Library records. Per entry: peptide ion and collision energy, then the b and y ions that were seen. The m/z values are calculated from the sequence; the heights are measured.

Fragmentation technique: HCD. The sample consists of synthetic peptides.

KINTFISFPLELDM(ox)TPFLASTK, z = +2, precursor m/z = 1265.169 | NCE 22
{335.193, 80} <y3>,{406.230, 140} <y4>,{604.345, 210} <b5>,{717.429, 470} <b6>,{763.435, 230} <y7>,{804.461, 220} <b7>,
{951.530, 979} <b8>,{1006.016, 60} <b17++>,{1011.518, 260} <y9>,{1126.545, 130} <y10>,{1144.580, 100} <y20++>,{1161.667, 90} <b10>,
{1201.122, 100} <y21++>,{1239.629, 150} <y11>,{1290.709, 130} <b11>,{1403.793, 80} <b12>,{1518.820, 180} <b13>,{1578.808, 999} <y14>,
{1725.877, 160} <y15>,{1766.903, 100} <b15>,{1812.909, 300} <y16>,{1925.993, 120} <y17>

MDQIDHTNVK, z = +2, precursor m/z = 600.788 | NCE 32
{147.113, 519} <y1>,{246.181, 130} <y2>,{247.075, 370} <b2>,{357.182, 90} <y6++>,{360.224, 180} <y3>,{375.133, 759} <b3>,
{413.725, 100} <y7++>,{461.272, 390} <y4>,{477.754, 230} <y8++>,{488.217, 60} <b4>,{535.267, 569} <y9++>,{598.331, 629} <y5>,
{603.244, 80} <b5>,{713.358, 999} <y6>,{740.303, 80} <b6>,{826.442, 679} <y7>,{841.351, 80} <b7>,{954.500, 220} <y8>,
{955.394, 190} <b8>,{1054.462, 200} <b9>,{1069.527, 300} <y9>

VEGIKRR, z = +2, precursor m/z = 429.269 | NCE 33
{175.119, 999} <y1>,{229.118, 240} <b2>,{286.140, 210} <b3>,{315.214, 879} <y5++>,{379.735, 490} <y6++>,{459.315, 120} <y3>,
{629.421, 250} <y5>,{683.420, 170} <b6>,{758.463, 110} <y6>

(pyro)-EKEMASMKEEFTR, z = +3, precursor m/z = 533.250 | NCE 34
{175.119, 310} <y1>,{185.092, 60} <b3++>,{240.134, 450} <b2>,{276.167, 80} <y2>,{369.177, 340} <b3>,{423.235, 320} <y3>,
{470.731, 100} <y7++>,{500.217, 100} <b4>,{514.247, 350} <y8++>,{549.766, 380} <y9++>,{552.278, 519} <y4>,{571.254, 60} <b5>,
{615.286, 290} <y10++>,{658.286, 60} <b6>,{661.791, 30} <b11++>,{679.808, 320} <y11++>,{681.320, 999} <y5>,{789.327, 60} <b7>,
{809.415, 420} <y6>,{940.456, 110} <y7>,{1027.488, 130} <y8>,{1098.525, 100} <y9>

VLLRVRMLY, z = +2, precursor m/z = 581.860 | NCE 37
{182.081, 666} <y1>,{213.160, 701} <b2>,{295.165, 175} <y2>,{326.244, 18} <b3>,{369.261, 999} <b6++>,{434.781, 280} <b7++>,
{475.784, 193} <y7++>,{482.345, 193} <b4>,{491.323, 315} <b8++>,{532.326, 175} <y8++>,{681.375, 543} <y5>,{737.514, 18} <b6>,
{950.560, 70} <y7>

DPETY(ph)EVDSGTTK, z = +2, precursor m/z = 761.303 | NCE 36
{147.113, 280} <y1>,{213.087, 689} <b2>,{248.160, 390} <y2>,{342.130, 360} <b3>,{349.208, 100} <y3>,{406.230, 310} <y4>,
{443.177, 100} <b4>,{493.262, 999} <y5>,{608.289, 709} <y6>,{703.790, 350} <y12++>,{707.357, 420} <y7>,{815.250, 90} <b6>,
{836.400, 460} <y8>,{1079.429, 549} <y9>,{1180.477, 529} <y10>

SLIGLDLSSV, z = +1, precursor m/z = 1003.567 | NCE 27
{201.123, 150} <b2>,{205.118, 30} <y2>,{292.150, 60} <y3>,{314.207, 190} <b3>,{371.229, 440} <b4>,{405.234, 40} <y4>,
{484.313, 320} <b5>,{520.261, 90} <y5>,{599.340, 999} <b6>,{633.345, 80} <y6>,{690.367, 190} <y7>,{712.424, 480} <b7>,
{799.456, 330} <b8>,{803.451, 320} <y8>,{886.488, 100} <b9>

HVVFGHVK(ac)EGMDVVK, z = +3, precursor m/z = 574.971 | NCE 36
{147.113, 999} <y1>,{237.135, 889} <b2>,{246.181, 330} <y2>,{336.203, 200} <b3>,{339.180, 400} <b6++>,{345.250, 220} <y3>,
{460.277, 70} <y4>,{473.767, 300} <b8++>,{538.288, 320} <b9++>,{540.293, 719} <b5>,{566.799, 649} <b10++>,{592.311, 60} <y10++>,
{632.319, 70} <b11++>,{648.339, 190} <y6>,{677.352, 280} <b6>,{689.832, 759} <b12++>,{694.356, 110} <y12++>,{743.890, 100} <y13++>,
{776.420, 310} <b7>,{777.381, 260} <y7>,{793.424, 100} <y14++>,{946.526, 100} <b8>,{947.487, 410} <y8>,{1046.555, 190} <y9>,
{1240.635, 80} <y11>,{1378.657, 60} <b12>

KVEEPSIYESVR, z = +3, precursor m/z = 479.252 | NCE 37
{175.119, 280} <y1>,{228.171, 20} <b2>,{274.187, 60} <y2>,{327.166, 30} <y5++>,{357.213, 50} <b3>,{361.219, 509} <y3>,
{486.256, 240} <b4>,{490.262, 629} <y4>,{583.309, 20} <b5>,{653.325, 999} <y5>,{654.328, 270} <y11++>,{670.341, 220} <b6>,
{766.409, 120} <y6>,{783.425, 90} <b7>,{853.441, 40} <y7>

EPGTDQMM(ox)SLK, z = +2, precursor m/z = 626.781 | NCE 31
{147.113, 569} <y1>,{227.103, 40} <b2>,{260.197, 200} <y2>,{347.229, 629} <y3>,{377.185, 20} <y6++>,{434.699, 40} <y7++>,
{485.223, 80} <y8++>,{494.264, 539} <y4>,{513.733, 40} <y9++>,{562.260, 460} <y10++>,{625.305, 719} <y5>,{753.363, 719} <y6>,
{759.298, 10} <b7>,{868.390, 999} <y7>,{969.438, 100} <y8>,{1026.459, 509} <y9>

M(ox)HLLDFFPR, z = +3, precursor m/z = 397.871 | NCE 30
{136.589, 50} <y2++>,{175.119, 430} <y1>,{210.124, 30} <y3++>,{272.172, 999} <y2>,{285.102, 330} <b2>,{398.186, 460} <b3>,
{419.240, 350} <y3>,{511.270, 100} <b4>,{566.309, 210} <y4>,{626.297, 280} <b5>,{681.336, 70} <y5>,{773.365, 70} <b6>